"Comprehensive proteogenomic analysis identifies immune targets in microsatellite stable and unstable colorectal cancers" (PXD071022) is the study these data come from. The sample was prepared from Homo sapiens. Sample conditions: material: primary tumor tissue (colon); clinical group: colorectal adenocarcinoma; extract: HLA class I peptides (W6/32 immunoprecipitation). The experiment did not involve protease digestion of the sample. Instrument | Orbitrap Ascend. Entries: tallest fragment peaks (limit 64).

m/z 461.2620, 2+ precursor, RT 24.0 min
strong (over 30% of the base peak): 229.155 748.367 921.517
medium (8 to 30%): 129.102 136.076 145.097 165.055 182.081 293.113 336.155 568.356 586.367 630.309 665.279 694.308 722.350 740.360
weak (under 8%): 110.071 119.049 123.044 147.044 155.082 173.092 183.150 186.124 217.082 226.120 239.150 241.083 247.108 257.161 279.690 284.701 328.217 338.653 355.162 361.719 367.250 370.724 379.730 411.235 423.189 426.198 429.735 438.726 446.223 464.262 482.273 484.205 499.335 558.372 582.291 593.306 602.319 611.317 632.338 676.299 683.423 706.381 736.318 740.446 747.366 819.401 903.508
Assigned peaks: imm Y at 136.08, y1 at 182.08, y3 at 336.16, b7-H2O++ at 361.72, b7++ at 370.72, y4 at 423.19, b4 at 499.34, a5 at 558.37, b5-H2O at 568.36, b5 at 586.37, b6 at 683.42, b7 at 740.45, p at 921.52
Putative IDs: {"RKTISPGY": "probable"}
Mods: none | Formula: C41H68N12O12 | Calculated mass: 920.5080 Da | Bond coverage: 4 of 7 | Source protein: ATP-binding cassette sub-family C member 3 (ABCC3, O15438) | Position in protein: 618-625 | Organism: Homo sapiens | Neutral mass: 920.509 Da | Order not shown by the fragments: R1-I4
Probably co-isolated: GKAPGAEEY, 2+, precursor 461.22. Ions: b2 at 186.12, b3 at 257.16, b5 at 411.24, b6 at 482.27, b7 at 611.32, y6 at 665.28, y7 at 736.32, b8 at 740.36